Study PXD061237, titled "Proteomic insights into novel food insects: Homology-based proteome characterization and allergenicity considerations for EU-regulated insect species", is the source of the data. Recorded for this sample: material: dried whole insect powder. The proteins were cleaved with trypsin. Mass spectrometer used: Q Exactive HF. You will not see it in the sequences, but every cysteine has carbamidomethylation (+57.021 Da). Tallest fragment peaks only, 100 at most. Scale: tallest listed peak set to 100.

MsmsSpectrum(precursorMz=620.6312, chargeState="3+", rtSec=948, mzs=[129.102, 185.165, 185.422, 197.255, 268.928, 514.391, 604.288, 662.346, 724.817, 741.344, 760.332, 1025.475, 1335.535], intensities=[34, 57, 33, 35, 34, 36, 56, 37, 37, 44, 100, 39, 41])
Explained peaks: 604.288 is y5, 741.344 is y6, 1025.475 is y8, 724.817 is y12++, 760.332 is y13++, 185.165 is a2
Candidates, best first: {"VLQAGDNHHFHPTCAR": 0.90}
Precursor mass error: +3.9 ppm; Matched intensity: 57%; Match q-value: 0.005; Neutral mass: 1858.872 Da